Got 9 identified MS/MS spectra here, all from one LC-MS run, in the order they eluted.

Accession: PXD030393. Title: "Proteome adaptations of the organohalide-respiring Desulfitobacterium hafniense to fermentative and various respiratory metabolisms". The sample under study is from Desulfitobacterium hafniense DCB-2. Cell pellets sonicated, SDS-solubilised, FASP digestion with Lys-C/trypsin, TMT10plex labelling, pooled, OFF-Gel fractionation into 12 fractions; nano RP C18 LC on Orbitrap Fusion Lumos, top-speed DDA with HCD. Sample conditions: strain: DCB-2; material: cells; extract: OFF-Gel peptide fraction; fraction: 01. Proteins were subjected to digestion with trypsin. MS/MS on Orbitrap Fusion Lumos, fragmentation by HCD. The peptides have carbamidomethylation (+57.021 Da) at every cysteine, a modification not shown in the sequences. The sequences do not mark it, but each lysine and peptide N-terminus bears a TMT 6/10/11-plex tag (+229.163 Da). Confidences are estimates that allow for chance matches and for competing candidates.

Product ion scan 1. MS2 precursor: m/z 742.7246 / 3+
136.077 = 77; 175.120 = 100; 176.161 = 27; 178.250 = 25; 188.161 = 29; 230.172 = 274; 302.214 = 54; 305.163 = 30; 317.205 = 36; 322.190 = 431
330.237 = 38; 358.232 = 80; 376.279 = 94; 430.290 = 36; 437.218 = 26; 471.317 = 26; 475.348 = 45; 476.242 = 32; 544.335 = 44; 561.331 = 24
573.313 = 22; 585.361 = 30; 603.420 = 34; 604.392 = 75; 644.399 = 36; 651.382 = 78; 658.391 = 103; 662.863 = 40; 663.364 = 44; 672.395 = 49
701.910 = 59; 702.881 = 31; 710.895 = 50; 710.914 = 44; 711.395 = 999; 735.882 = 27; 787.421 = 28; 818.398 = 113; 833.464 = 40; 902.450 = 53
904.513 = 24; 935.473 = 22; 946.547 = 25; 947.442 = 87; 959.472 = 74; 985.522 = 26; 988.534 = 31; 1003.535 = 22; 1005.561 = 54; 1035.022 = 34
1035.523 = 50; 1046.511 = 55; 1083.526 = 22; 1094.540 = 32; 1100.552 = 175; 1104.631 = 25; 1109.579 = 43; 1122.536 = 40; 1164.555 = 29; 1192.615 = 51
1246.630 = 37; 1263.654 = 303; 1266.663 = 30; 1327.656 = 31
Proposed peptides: {"QLNSDDGYVTGEDAKR": "high"}
Explained peaks: 136.08 immonium Y; 175.12 y1+; 230.17 whole tag; 302.21 y3++; 330.24 a1+; 358.23 b1+; 471.32 b2+; 585.36 b3+; 603.42 y3+; 644.40 a4+; 662.86 y10++; 663.36 y10++ M+1; 672.40 b4+; 787.42 b5+; 902.45 b6+; 904.51 y6+; 959.47 b7+; 988.53 y7-NH3+; 1005.56 y7+; 1094.54 a8+; 1104.63 y8+; 1122.54 b8+

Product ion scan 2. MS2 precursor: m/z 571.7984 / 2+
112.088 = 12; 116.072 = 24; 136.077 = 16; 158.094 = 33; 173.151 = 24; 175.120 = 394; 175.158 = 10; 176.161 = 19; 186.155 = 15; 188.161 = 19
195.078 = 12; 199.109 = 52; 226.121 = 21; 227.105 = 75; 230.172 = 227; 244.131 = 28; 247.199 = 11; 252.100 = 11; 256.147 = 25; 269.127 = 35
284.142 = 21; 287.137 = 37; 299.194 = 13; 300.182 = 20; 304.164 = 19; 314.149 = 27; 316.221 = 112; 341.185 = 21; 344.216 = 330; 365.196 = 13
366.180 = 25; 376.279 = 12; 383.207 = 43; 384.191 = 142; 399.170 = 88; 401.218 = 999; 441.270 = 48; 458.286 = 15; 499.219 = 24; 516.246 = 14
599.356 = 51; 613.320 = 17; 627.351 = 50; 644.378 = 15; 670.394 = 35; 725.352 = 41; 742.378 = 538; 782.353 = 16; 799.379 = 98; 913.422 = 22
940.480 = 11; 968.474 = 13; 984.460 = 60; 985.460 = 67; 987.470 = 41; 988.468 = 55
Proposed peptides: {"NPWDPER": "high"}
Explained peaks: 112.09 immonium R-NH3; 158.09 y1-NH3+; 175.12 y1+; 199.11 internal PE-CO; 227.11 internal PE; 230.17 whole tag; 256.15 internal PW-CO; 284.14 internal PW; 287.14 y2-NH3+; 304.16 y2+; 316.22 a1+; 344.22 b1+; 383.21 y3-H2O+; 384.19 y3-NH3+; 399.17 internal PWD; 401.22 y3+; 441.27 b2+; 499.22 y4-NH3+; 516.25 y4+; 599.36 a3+; 627.35 b3+; 725.35 b4-NH3+; 742.38 b4+; 782.35 y6-NH3+; 799.38 y6+; 940.48 a6+; 968.47 b6+

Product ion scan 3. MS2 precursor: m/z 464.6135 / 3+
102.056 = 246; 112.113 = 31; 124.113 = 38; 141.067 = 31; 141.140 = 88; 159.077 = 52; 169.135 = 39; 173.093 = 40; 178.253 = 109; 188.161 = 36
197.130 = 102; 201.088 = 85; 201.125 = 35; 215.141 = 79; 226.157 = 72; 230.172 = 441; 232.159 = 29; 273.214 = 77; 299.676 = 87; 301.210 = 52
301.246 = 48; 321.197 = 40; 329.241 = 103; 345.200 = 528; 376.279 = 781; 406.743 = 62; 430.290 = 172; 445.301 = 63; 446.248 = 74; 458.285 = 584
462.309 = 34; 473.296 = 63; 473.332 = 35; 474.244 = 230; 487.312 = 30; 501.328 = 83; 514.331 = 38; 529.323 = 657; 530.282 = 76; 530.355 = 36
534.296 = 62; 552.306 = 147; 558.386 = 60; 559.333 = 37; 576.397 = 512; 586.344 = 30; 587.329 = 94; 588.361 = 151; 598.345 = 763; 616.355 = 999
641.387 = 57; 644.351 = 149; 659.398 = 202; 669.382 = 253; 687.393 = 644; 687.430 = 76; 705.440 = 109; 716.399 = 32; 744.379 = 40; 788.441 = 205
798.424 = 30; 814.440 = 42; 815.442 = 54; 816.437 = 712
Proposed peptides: {"DIASAELSK": "high"}
Explained peaks: 102.06 immonium E; 141.07 internal AS-H2O; 159.08 internal AS; 173.09 internal AE-CO; 201.09 internal AE; 201.13 internal LS; 230.17 whole tag; 232.16 y2++; 345.20 b1+; 376.28 y1+; 430.29 a2+; 445.30 y2-H2O+; 458.29 b2+; 501.33 a3+; 529.32 b3+; 558.39 y3-H2O+; 576.40 y3+; 588.36 a4+; 598.35 b4-H2O+; 616.36 b4+; 659.40 a5+; 669.38 b5-H2O+; 687.39 b5+; 687.43 y4-H2O+; 705.44 y4+; 788.44 a6+; 798.42 b6-H2O+; 816.44 b6+

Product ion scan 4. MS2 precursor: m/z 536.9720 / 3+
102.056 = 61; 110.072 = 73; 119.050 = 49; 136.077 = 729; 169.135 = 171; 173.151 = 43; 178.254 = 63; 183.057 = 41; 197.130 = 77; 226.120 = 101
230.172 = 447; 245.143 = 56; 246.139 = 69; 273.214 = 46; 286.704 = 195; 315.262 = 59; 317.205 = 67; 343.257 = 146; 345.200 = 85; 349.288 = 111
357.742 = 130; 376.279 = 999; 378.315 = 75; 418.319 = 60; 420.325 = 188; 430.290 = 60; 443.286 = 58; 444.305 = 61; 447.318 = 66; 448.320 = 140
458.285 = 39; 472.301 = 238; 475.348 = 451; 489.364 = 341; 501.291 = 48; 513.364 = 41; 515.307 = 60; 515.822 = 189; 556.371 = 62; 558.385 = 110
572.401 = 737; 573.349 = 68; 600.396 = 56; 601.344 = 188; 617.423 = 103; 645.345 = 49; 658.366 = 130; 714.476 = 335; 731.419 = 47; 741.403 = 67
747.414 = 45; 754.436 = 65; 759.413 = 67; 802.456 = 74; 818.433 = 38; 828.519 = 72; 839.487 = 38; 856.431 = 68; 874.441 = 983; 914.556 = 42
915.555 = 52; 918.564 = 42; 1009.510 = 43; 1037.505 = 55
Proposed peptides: {"LEEGTDYPVK": "high"}
Explained peaks: 102.06 immonium E; 136.08 immonium Y; 169.14 internal PV-CO; 197.13 internal PV; 230.17 whole tag; 286.70 y3++; 315.26 a1+; 343.26 b1+; 376.28 y1+; 444.31 a2+; 472.30 b2+; 475.35 y2+; 572.40 y3+; 573.35 a3+; 601.34 b3+; 658.37 b4+; 731.42 a5+; 741.40 b5-H2O+; 759.41 b5+; 856.43 b6-H2O+; 874.44 b6+; 1009.51 a7+; 1037.51 b7+

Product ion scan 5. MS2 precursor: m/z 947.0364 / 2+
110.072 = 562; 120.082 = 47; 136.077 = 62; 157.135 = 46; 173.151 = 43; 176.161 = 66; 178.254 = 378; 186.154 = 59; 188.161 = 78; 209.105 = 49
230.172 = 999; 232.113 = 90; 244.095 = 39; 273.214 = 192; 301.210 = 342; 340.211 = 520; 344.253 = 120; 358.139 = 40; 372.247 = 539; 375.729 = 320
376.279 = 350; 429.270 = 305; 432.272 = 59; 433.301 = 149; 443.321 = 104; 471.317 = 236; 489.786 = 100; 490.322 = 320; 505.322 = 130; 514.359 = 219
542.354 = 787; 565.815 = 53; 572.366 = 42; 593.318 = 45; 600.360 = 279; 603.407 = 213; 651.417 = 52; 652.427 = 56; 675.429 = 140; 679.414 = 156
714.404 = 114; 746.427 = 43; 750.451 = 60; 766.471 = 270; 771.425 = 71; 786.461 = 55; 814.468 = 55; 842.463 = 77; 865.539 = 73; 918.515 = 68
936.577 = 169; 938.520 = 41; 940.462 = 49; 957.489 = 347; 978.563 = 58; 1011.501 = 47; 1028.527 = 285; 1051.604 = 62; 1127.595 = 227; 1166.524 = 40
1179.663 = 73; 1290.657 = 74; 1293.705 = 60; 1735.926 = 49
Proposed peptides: {"AAVENGADAVYLGGK": "high"}
Explained peaks: 136.08 immonium Y; 230.17 whole tag; 244.10 internal EN; 273.21 a1+; 301.21 b1+; 344.25 a2+; 358.14 internal NGAD; 372.25 b2+; 376.28 y1+; 433.30 y2+; 443.32 a3+; 471.32 b3+; 490.32 y3+; 572.37 a4+; 600.36 b4+; 603.41 y4+; 714.40 b5+; 766.47 y5+; 771.43 b6+; 814.47 a7+; 842.46 b7+; 865.54 y6+; 936.58 y7+; 938.52 parent-NH3++; 940.46 b8-NH3+; 957.49 b8+; 1011.50 b9-NH3+; 1028.53 b9+; 1051.60 y8+; 1127.60 b10+; 1179.66 y10+; 1290.66 b11+; 1293.71 y11+

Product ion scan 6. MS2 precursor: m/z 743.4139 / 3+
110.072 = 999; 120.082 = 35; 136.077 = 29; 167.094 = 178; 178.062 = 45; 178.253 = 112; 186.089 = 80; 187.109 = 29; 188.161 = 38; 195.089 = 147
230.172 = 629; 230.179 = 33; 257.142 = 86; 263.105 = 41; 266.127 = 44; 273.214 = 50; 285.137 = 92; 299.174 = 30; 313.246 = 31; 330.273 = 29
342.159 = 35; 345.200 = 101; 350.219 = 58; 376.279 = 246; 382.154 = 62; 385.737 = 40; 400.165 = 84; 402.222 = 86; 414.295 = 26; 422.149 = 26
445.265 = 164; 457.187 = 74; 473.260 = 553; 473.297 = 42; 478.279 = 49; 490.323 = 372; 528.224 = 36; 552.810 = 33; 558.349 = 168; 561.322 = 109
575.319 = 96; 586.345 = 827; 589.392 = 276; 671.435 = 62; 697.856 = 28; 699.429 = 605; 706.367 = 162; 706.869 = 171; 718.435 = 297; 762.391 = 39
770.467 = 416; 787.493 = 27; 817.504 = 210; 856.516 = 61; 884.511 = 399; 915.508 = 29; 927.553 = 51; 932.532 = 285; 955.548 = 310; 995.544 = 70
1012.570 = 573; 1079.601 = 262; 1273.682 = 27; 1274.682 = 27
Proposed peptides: {"DGAILANAGHFDVEVNK": "high"}
Explained peaks: 110.07 immonium H; 120.08 immonium F; 167.09 internal GH-CO; 186.09 internal AN; 195.09 internal GH; 230.17 whole tag; 257.14 internal HF-CO; 263.11 internal FD; 266.13 internal AGH; 285.14 internal HF; 299.17 internal LAN; 342.16 internal GHF; 345.20 b1+; 376.28 y1+; 400.17 internal HFD; 402.22 b2+; 445.27 a3+; 457.19 internal GHFD; 473.26 b3+; 473.30 y2-NH3+; 490.32 y2+; 558.35 a4+; 575.32 b10++; 586.35 b4+; 589.39 y3+; 671.44 a5+; 697.86 b12-NH3++; 699.43 b5+; 706.37 b12++; 706.87 b12++ M+1; 718.44 y4+; 770.47 b6+; 817.50 y5+; 856.52 a7+; 884.51 b7+; 915.51 y6-NH3+; 927.55 a8+; 932.53 y6+; 955.55 b8+; 995.54 b9-NH3+; 1012.57 b9+; 1079.60 y7+; 1273.68 y9+; 1274.68 y9+ M+1

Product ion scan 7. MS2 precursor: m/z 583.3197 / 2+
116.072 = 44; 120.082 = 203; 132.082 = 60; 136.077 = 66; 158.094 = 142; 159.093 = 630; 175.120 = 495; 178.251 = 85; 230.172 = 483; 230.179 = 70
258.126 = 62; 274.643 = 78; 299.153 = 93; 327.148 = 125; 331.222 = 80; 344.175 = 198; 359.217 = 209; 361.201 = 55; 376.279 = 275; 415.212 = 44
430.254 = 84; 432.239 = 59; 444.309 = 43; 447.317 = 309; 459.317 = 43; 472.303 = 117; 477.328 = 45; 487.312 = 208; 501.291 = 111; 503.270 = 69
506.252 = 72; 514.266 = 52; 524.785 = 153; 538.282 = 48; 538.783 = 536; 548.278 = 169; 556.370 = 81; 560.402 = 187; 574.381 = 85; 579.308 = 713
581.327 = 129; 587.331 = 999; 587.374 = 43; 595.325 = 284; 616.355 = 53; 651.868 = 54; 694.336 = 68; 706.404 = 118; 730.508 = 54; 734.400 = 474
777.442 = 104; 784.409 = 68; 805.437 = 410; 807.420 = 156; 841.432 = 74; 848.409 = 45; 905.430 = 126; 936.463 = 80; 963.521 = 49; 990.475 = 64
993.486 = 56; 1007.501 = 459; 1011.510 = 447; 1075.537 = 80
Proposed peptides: {"ELDFAWR": "high"}
Explained peaks: 120.08 immonium F; 158.09 y1-NH3+; 159.09 immonium W; 175.12 y1+; 230.17 whole tag; 258.13 internal AW; 331.22 a1+; 344.18 y2-NH3+; 359.22 b1+; 361.20 y2+; 415.21 y3-NH3+; 432.24 y3+; 444.31 a2+; 472.30 b2+; 579.31 y4+; 587.33 b3+; 694.34 y5+; 706.40 a4+; 734.40 b4+; 777.44 a5+; 805.44 b5+; 807.42 y6+

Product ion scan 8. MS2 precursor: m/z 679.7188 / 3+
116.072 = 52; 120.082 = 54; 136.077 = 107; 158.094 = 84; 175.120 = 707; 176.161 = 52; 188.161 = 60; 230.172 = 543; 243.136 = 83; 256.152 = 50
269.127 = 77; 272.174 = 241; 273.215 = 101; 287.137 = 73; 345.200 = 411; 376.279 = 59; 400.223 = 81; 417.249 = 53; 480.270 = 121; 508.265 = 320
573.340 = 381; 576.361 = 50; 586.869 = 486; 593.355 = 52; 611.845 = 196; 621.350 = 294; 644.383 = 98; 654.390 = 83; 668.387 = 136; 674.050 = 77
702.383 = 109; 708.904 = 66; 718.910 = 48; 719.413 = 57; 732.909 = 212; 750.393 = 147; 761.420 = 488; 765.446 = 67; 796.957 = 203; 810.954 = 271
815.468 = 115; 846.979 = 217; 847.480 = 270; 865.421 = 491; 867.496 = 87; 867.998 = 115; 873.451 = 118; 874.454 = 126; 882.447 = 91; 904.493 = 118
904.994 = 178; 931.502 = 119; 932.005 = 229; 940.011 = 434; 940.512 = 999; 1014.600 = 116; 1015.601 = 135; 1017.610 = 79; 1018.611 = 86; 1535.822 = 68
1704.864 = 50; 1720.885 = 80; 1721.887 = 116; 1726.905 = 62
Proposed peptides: {"DYIEDKLEGVLER": "high"}
Explained peaks: 136.08 immonium Y; 158.09 y1-NH3+; 175.12 y1+; 230.17 whole tag; 243.14 internal IE; 287.14 y2-NH3+; 345.20 b1+; 400.22 y3-NH3+; 417.25 y3+; 480.27 a2+; 508.27 b2+; 573.34 y5+; 586.87 y8++; 593.36 a3+; 611.85 b6++; 621.35 b3+; 644.38 y9++; 668.39 b7++; 674.05 parent-NH3+++; 702.38 y6+; 708.90 y10++; 732.91 b8++; 750.39 b4+; 761.42 b9++; 765.45 y11++; 810.95 b10++; 815.47 y7+; 846.98 y12++; 847.48 y12++ M+1; 865.42 b5+; 867.50 b11++; 868.00 b11++ M+1

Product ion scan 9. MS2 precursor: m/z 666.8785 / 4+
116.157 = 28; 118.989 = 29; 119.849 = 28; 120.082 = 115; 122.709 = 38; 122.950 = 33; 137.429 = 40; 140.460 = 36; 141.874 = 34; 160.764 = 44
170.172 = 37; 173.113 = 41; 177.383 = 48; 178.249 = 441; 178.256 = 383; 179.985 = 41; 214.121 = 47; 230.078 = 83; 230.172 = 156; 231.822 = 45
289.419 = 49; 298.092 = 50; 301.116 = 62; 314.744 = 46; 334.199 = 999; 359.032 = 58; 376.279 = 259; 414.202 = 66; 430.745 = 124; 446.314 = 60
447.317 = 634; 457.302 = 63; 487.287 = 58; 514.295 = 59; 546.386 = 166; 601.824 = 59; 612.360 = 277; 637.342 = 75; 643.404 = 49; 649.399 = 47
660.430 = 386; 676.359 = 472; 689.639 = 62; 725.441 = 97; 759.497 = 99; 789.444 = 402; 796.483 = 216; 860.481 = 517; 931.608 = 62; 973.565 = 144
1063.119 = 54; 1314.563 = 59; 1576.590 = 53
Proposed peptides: {"M(+15.99)LADLAINDAAAFTELVNVAK": "fairly high"}
Explained peaks: 120.08 immonium F; 214.12 internal VN; 230.08 internal ND; 230.17 whole tag; 301.12 internal NDA; 376.28 y1+; 414.20 internal AIND; 447.32 y2+; 546.39 y3+; 612.36 b4-CH4SO+; 643.40 y4-NH3+; 660.43 y4+; 676.36 b4+; 725.44 b5-CH4SO+; 759.50 y5+; 789.44 b5+; 796.48 b6-CH4SO+; 860.48 b6+; 973.57 b7+